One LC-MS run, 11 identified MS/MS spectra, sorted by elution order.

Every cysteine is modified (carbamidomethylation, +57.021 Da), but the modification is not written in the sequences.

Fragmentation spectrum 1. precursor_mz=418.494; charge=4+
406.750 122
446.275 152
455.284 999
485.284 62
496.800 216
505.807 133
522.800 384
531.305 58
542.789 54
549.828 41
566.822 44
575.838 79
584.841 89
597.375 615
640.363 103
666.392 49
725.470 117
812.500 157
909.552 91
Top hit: ELLFASTPSKPQKPK (confidence 90%)
Modified residues: none
Molecular formula: C77H127N19O22
Calculated mass: 1669.9403 Da
Interpreted peaks:
597.375: y5
725.470: y6
812.500: y7
406.750: y7^2
909.552: y8
455.284: y8^2
505.807: y9^2
584.841: y11^2
446.275: y8-H2O^2
496.800: y9-H2O^2
575.838: y11-H2O^2
485.284: b4-H2O
666.392: internal-PSKPQK

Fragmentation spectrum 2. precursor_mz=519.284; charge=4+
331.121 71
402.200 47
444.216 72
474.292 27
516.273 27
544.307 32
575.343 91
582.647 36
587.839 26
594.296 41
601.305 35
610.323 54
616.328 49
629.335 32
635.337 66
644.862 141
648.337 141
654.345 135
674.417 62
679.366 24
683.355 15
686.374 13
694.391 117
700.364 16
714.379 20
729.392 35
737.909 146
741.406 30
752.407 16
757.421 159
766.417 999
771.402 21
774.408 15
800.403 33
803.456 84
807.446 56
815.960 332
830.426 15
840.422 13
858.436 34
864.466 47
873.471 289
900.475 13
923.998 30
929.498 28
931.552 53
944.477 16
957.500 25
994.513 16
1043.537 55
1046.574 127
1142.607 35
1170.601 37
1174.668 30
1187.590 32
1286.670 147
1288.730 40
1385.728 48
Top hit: LGGTDVGSVNKDKEVTEVVK (confidence 99%)
Modified residues: none
Molecular formula: C88H152N24O33
Calculated mass: 2073.0954 Da
Interpreted peaks:
474.292: y4
575.343: y5
674.417: y6
803.456: y7
931.552: y8
1046.574: y9
1174.668: y10
587.839: y10^2
1288.730: y11
644.862: y11^2
694.391: y12^2
737.909: y13^2
766.417: y14^2
815.960: y15^2
544.307: y15^3
873.471: y16^2
582.647: y16^3
923.998: y17^2
616.328: y17^3
635.337: y18^3
654.345: y19^3
444.216: b5
610.323: b18^3
729.392: y13-NH3^2
757.421: y14-H2O^2
807.446: y15-NH3^2
864.466: y16-H2O^2

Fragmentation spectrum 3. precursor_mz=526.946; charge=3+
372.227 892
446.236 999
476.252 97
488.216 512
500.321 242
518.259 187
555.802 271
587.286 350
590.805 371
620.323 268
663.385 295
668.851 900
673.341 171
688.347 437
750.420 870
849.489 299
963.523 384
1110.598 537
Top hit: EIPEFNVSYKPQK (confidence 99%)
Modified residues: none
Molecular formula: C73H111N17O22
Calculated mass: 1577.8090 Da
Protein: ABC transporter E family member 2 (ABCE2, Q8LPJ4)
Organism: Arabidopsis thaliana
Interpreted peaks:
372.227: y3
500.321: y4
663.385: y5
750.420: y6
849.489: y7
963.523: y8
1110.598: y9
555.802: y9^2
620.323: y10^2
668.851: y11^2
446.236: y11^3
476.252: internal-SYKP
488.216: internal-PEFN
587.286: internal-PEFNV

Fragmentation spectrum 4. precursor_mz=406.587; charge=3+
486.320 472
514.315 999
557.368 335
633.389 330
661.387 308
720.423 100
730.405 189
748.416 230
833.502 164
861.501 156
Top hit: LRPFFSLIPK (confidence 90%)
Modified residues: none
Molecular formula: C61H96N14O12
Calculated mass: 1216.7332 Da
Interpreted peaks:
557.368: y5
514.315: b4
661.387: b5
748.416: b6
861.501: b7
833.502: y7-H2O
730.405: b6-H2O
486.320: a4
633.389: a5
720.423: a6

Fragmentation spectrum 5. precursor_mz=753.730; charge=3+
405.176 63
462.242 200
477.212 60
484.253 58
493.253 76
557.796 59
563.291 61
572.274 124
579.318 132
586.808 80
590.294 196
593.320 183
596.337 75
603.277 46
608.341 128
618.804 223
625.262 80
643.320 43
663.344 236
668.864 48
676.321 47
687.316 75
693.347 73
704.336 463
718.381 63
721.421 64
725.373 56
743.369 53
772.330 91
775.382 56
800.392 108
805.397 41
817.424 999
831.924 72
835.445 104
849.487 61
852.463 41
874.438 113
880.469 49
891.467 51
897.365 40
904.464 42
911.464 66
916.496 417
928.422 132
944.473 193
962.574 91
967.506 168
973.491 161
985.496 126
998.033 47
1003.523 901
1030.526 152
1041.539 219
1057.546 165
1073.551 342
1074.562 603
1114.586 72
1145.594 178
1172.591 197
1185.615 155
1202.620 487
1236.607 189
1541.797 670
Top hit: ISLM[Oxidation]EKPELGAASVLNQWEK (confidence 99%)
Modified residues: oxidation on M4
Molecular formula: C100H163N25O32S
Calculated mass: 2258.1617 Da
Interpreted peaks:
462.242: y3
704.336: y5
817.424: y6
916.496: y7
1003.523: y8
1074.562: y9
1145.594: y10
1202.620: y11
1541.797: y14
973.491: y17^2
1073.551: y19^2
590.294: b5
718.381: b6
944.473: b8
1057.546: b9
1114.586: b10
557.796: b10^2
1185.615: b11
593.320: b11^2
835.445: b16^2
687.316: y5-NH3
800.392: y6-NH3
985.496: y8-H2O
493.253: y8-H2O^2
891.467: y16-NH3^2
572.274: b5-H2O
663.344: b13-H2O^2

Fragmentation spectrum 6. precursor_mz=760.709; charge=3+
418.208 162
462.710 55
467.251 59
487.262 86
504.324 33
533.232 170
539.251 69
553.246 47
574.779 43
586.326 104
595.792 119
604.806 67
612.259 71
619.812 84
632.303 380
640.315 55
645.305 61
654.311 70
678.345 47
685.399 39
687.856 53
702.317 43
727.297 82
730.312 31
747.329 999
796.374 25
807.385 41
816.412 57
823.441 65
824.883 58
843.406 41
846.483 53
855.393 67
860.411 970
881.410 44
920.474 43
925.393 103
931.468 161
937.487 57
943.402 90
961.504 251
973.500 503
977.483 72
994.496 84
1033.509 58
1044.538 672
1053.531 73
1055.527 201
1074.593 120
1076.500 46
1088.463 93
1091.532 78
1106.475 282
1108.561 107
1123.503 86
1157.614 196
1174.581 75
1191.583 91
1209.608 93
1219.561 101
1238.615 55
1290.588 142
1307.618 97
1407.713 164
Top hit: QSGDLEDKSYLALIDVDENR (confidence 90%)
Modified residues: none
Molecular formula: C96H154N26O38
Calculated mass: 2279.0917 Da
Interpreted peaks:
418.208: y3
533.232: y4
632.303: y5
747.329: y6
860.411: y7
973.500: y8
1044.538: y9
1157.614: y10
1407.713: y12
1123.503: b10
1307.618: b12
654.311: b12^2
730.312: y6-NH3
612.259: b6-H2O
727.297: b7-H2O
855.393: b8-H2O
943.402: b9-NH3
1106.475: b10-NH3
553.246: b10-H2O^2
1219.561: b11-NH3
1290.588: b12-NH3
645.305: b12-H2O^2

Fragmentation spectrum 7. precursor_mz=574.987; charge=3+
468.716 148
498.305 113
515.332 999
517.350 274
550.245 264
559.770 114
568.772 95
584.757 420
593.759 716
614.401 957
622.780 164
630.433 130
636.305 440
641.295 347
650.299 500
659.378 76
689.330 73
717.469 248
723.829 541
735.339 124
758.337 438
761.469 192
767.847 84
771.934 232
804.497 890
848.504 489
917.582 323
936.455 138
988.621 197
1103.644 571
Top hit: YQNTLDALSSLITKR (confidence 99%)
Modified residues: none
Molecular formula: C75H127N21O25
Calculated mass: 1721.9312 Da
Interpreted peaks:
517.350: y4
630.433: y5
717.469: y6
804.497: y7
917.582: y8
988.621: y9
1103.644: y10
735.339: b6
771.934: y14-NH3^2

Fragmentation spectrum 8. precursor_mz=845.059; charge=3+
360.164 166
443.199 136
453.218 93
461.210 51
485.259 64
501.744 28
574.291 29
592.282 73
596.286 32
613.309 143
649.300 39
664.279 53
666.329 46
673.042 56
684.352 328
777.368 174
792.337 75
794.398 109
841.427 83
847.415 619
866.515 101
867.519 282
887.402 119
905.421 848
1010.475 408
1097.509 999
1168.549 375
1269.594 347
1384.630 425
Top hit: LPSFM[Oxidation]GQQPFDTASYYAQFYR (confidence 99%)
Modified residues: oxidation on M5
Molecular formula: C118H161N27O34S
Calculated mass: 2532.1420 Da
Interpreted peaks:
485.259: y3
613.309: y4
684.352: y5
847.415: y6
1010.475: y7
1097.509: y8
1168.549: y9
1269.594: y10
1384.630: y11
592.282: b5
649.300: b6
777.368: b7
905.421: b8
596.286: y4-NH3
841.427: b8-CH4SO
887.402: b8-H2O
664.279: internal-PSFM[Oxidation]GQ

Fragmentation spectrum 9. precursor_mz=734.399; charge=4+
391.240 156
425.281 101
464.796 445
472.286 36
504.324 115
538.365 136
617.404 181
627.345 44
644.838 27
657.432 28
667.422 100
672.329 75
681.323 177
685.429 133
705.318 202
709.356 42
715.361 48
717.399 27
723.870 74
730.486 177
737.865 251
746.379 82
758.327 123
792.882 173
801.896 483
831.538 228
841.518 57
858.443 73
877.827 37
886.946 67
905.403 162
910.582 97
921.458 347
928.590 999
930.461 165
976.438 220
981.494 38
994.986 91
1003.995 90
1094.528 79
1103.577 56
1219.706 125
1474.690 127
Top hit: ADGEQKEFAKQELQLGSFPTILLFPK (confidence 99%)
Modified residues: none
Molecular formula: C136H212N32O40
Calculated mass: 2933.5539 Da
Interpreted peaks:
391.240: y3
504.324: y4
617.404: y5
730.486: y6
831.538: y7
928.590: y8
464.796: y8^2
1219.706: y11
758.327: b7
905.403: b8
976.438: b9
681.323: b12^2
737.865: b13^2
801.896: b14^2
858.443: b15^2
886.946: b16^2
930.461: b17^2
1003.995: b18^2
910.582: y8-H2O
792.882: b14-H2O^2
921.458: b17-H2O^2
994.986: b18-H2O^2
1094.528: b20-NH3^2
538.365: internal-PTILL
685.429: internal-PTILLF

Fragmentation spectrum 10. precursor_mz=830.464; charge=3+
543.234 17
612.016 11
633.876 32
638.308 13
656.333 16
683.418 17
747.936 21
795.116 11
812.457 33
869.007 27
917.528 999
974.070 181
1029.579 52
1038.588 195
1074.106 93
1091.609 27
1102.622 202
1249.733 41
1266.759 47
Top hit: GDLGAELPIEEVPLLQEEIIRR (confidence 90%)
Modified residues: none
Molecular formula: C110H185N29O36
Calculated mass: 2488.3537 Da
Protein: Plastidial pyruvate kinase 3, chloroplastic (PKP3, Q93Z53)
Organism: Arabidopsis thaliana
Interpreted peaks:
1266.759: y10
633.876: y10^2
683.418: y11^2
747.936: y12^2
812.457: y13^2
869.007: y14^2
917.528: y15^2
974.070: y16^2
1038.588: y17^2
1074.106: y18^2
1102.622: y19^2
543.234: b6
656.333: b7
1249.733: y10-NH3
1029.579: y17-H2O^2
638.308: b7-H2O

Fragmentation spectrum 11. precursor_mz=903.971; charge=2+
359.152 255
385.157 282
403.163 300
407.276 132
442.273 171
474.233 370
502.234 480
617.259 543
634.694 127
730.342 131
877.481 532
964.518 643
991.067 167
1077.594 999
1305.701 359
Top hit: [Gln->pyro-Glu]-QFSGVDILSGEGNLFIK (confidence 90%)
Modified residues: cyclisation to pyroglutamate on the N-terminus
Molecular formula: C83H127N19O26
Calculated mass: 1805.9200 Da
Interpreted peaks:
877.481: y8
964.518: y9
1077.594: y10
1305.701: y12
403.163: b4
502.234: b5
617.259: b6
730.342: b7
385.157: b4-H2O
474.233: a5

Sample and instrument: Sample organism: Arabidopsis thaliana. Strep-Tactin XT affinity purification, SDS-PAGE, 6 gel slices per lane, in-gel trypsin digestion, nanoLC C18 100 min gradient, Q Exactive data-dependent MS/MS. Experimental condition: material: rosette leaf, StrepTactin affinity eluate. Digestion of the proteins employed trypsin. These spectra were measured on Q Exactive.